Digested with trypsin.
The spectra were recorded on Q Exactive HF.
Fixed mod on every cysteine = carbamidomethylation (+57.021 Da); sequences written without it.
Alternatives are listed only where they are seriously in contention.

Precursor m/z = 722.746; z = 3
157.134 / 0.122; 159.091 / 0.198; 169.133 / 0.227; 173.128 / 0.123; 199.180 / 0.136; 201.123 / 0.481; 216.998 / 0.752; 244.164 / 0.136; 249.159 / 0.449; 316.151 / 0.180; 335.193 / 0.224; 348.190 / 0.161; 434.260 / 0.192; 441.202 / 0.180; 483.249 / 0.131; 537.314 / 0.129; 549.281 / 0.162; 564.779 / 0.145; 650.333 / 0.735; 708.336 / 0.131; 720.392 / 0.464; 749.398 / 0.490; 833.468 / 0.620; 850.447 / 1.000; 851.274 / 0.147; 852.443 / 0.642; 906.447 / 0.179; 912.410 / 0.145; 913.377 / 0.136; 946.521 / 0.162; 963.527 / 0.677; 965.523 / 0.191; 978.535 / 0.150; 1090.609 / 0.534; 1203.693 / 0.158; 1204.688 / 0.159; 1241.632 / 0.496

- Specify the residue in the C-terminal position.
  Lysine (K)

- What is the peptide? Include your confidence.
  KLYDSILLSGILTVTDVSTK
Conf.: 0.99

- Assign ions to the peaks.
  850.45 (y8), 650.33 (y6), 963.53 (y9), 833.47 (b7), 1090.61 (b10), 749.40 (y7), 201.12 (SI internal), 720.39 (b6), 335.19 (y3), 434.26 (y4), 316.15 (DSI internal), 549.28 (y5), 946.52 (y9-NH3), 1204.69 (b11 isotope), 1203.69 (b11), 173.13 (SI-CO internal)

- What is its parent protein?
  CRISPR-associated endonuclease Cas9 (cas9, A0A0A8K7X7), residues 295 to 314.

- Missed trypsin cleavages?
  Number missed: 1, directly after K1.